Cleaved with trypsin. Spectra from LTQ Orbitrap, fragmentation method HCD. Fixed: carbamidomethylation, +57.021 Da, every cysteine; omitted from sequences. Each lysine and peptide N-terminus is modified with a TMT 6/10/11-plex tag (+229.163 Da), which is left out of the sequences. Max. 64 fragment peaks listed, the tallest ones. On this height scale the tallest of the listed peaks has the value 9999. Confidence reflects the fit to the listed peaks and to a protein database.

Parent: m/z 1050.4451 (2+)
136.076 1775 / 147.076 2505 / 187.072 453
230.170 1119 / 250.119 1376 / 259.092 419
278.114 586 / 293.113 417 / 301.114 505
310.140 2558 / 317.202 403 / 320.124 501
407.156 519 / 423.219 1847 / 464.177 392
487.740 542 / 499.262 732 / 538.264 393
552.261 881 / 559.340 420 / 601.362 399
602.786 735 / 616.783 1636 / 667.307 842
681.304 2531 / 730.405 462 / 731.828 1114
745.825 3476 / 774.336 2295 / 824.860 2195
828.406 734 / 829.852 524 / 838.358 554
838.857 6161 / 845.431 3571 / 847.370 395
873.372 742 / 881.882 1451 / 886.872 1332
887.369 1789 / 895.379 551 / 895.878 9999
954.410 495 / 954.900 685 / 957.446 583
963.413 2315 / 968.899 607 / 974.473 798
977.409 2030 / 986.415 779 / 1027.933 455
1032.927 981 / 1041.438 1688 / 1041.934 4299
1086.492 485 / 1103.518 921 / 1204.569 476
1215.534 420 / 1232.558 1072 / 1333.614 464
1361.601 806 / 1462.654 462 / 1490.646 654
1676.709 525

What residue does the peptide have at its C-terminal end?
Glutamine [Q].

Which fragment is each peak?
147.076 y1, 310.140 y2, 317.202 b1, 601.362 b3, 730.405 b4, 845.431 b5, 974.473 b6, 1103.518 b7, 552.261 b7++, 1232.558 b8, 616.783 b8++, 1361.601 b9, 681.304 b9++, 1490.646 b10, 745.825 b10++, 774.336 b11++, 1676.709 b12, 838.857 b12++, 895.878 b13++, 977.409 b14++, 293.113 y2-NH3, 407.156 y3-NH3, 828.406 b5-NH3, 957.446 b6-NH3, 1086.492 b7-NH3, 1215.534 b8-NH3, 829.852 b12-H2O++, 886.872 b13-H2O++, 887.369 b13-NH3++, 968.899 b14-NH3++, 1204.569 a8, 1333.614 a9, 1462.654 a10, 1041.438 precursor-H2O++, 1041.934 precursor-NH3++, 187.072 EG internal, 250.119 NY-CO internal, 259.092 EE internal, 278.114 NY internal, 301.114 GEN internal, 464.177 GENY internal, 136.076 imm Y, 230.170 whole tag

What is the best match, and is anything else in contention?
SQREDEEEEEGENYQ
Confidence: 0.99